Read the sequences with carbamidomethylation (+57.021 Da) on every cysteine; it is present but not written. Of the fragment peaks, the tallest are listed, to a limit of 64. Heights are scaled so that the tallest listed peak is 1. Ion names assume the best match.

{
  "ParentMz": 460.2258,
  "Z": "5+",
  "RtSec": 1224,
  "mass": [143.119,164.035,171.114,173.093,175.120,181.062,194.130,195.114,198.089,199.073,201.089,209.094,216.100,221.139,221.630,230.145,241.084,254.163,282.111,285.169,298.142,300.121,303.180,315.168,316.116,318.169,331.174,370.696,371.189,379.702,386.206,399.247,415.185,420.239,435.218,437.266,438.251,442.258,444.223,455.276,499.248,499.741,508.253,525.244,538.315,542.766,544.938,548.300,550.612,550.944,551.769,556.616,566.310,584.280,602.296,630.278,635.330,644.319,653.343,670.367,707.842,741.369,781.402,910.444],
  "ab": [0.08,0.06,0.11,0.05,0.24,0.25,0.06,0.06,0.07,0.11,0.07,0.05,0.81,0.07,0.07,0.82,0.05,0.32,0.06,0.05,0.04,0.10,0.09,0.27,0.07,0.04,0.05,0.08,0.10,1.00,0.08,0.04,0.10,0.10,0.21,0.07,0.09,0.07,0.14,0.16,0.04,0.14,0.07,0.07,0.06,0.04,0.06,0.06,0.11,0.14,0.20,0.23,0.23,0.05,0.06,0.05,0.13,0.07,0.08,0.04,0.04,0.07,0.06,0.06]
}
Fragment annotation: 175.120 -> y1 +R, 230.145 -> y3 2+ +QR, 331.174 -> y5 2+ +SD, 379.702 -> y6 2+ +P, 444.223 -> y7 2+ +E, 508.253 -> y8 2+ +Q, 551.769 -> y9 2+ +S, 707.842 -> y12 2+ +PSQ, 556.616 -> y14 3+ +PR, 216.100 -> b2 +SQ, 315.168 -> b3 +V, 386.206 -> b4 +A, 630.278 -> b6 +ED, 442.258 -> y3-NH3, 221.630 -> y3-NH3 2+, 644.319 -> y5-NH3, 741.369 -> y6-NH3, 370.696 -> y6-H2O 2+, 371.189 -> y6-NH3 2+, 435.218 -> y7-H2O 2+, 499.248 -> y8-H2O 2+, 499.741 -> y8-NH3 2+, 542.766 -> y9-H2O 2+, 198.089 -> b2-H2O, 199.073 -> b2-NH3, 298.142 -> b3-NH3, 143.119 -> internal VA-CO, 171.114 -> internal VA, 173.093 -> internal AE-CO, 201.089 -> internal AE, 254.163 -> internal PR, 282.111 -> internal PSD-H2O, 285.169 -> internal QR, 300.121 -> internal PSD, 316.116 -> internal AED, 415.185 -> internal VAED, 438.251 -> internal PRPS, 566.310 -> internal PRPSQ, 584.280 -> internal PSDQR, 653.343 -> internal PRPSQS
Rank 1: SQVAEDPRPSQSQEPSDQRR
Confidence in the match: high
Other candidates: nothing close
Mods: none
Share of listed intensity explained: 77%
Backbone bonds with an ion: 12 of 19
Protein match: 1-aminocyclopropane-1-carboxylate synthase-like protein 1 (ACCS, Q96QU6)
Measured neutral mass: 2296.093 Da
Residues whose order the peaks leave open: S1-Q2, E5-D6, P7-R8, P9-Q11, S16-D17, Q18-R19

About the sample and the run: The material is from Homo sapiens. The peptides result from digestion with trypsin. Fragmentation | HCD.